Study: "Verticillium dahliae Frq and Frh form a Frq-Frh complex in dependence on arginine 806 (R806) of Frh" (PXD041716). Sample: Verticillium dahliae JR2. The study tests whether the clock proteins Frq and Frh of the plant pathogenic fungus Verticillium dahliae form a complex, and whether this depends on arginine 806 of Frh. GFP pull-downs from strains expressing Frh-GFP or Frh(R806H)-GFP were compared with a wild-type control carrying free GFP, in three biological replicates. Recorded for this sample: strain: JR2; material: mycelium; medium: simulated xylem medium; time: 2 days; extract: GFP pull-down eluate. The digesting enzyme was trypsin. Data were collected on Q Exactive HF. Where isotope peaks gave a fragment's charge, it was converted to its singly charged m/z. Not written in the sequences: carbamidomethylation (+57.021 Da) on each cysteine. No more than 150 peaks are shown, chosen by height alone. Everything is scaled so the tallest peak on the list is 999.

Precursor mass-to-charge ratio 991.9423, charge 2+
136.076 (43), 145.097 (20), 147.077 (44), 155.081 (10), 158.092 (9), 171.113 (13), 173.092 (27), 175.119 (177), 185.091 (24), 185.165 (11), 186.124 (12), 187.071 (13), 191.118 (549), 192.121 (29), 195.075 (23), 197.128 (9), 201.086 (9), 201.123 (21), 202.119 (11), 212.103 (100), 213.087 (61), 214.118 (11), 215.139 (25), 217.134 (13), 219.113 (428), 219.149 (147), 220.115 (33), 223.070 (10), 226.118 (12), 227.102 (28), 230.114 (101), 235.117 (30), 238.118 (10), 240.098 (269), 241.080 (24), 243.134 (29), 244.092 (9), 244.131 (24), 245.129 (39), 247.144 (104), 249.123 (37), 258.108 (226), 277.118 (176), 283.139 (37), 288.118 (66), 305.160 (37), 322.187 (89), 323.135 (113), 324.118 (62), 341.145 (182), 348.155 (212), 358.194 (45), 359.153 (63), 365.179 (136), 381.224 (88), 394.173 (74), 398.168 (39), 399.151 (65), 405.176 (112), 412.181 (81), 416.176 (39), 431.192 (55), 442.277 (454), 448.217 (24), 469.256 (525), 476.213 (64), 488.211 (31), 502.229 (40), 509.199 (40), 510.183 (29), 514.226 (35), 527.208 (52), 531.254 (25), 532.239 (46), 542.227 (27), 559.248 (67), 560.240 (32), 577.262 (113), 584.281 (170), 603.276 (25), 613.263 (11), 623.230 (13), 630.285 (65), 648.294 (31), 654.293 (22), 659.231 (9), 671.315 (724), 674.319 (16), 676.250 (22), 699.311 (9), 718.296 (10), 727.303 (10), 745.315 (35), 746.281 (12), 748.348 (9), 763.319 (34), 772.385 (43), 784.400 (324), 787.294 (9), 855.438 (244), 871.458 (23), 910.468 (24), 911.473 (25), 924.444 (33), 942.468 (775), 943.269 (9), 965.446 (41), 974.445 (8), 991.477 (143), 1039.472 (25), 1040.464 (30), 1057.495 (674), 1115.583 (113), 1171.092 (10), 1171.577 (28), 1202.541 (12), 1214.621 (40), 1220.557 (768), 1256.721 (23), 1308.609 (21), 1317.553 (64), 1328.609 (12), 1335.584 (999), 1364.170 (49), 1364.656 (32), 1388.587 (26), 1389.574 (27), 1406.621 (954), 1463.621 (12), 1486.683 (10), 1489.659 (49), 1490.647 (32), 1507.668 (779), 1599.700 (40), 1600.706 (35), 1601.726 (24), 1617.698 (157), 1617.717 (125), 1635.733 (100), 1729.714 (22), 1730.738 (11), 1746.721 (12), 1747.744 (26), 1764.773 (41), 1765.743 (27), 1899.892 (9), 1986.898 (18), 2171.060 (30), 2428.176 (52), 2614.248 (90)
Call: AFEQTADYDSAISDFFR (0.99)
Intensity explained: 72%
Interpreted peaks: 136.076 Imm-Y | 145.097 internal TA-CO | 155.081 internal TA-H2O | 158.092 y1-NH3 | 173.092 internal TA | 175.119 y1 | 187.071 internal AD | 191.118 a2 | 192.121 a2 isotope | 201.123 internal IS | 202.119 internal QT-CO | 212.103 internal QT-H2O | 219.113 b2 | 220.115 b2 isotope | 230.114 internal QT | 240.098 internal EQ-H2O | 249.123 internal FE-CO | 258.108 internal EQ | 277.118 internal FE | 288.118 internal TAD | 305.160 y2-NH3 | 322.187 y2 | 348.155 b3 | 405.176 internal FEQ | 416.176 internal QTAD | 448.217 a4 | 469.256 y3 | 476.213 b4 | 559.248 b5-H2O | 560.240 b5-NH3 | 577.262 b5 | 584.281 y4 | 630.285 b6-H2O | 648.294 b6 | 654.293 y5-NH3 | 671.315 y5 | 745.315 b7-H2O | 763.319 b7 | 784.400 y6 | 855.438 y7 | 942.468 y8 | 1040.464 y9-NH3 | 1057.495 y9 | 1202.541 y10-H2O | 1220.557 y10 | 1335.584 y11 | 1406.621 y12 | 1489.659 y13-H2O | 1507.668 y13 | 1617.717 y14-H2O | 1635.733 y14 | 1747.744 y15-NH3 | 1764.773 y15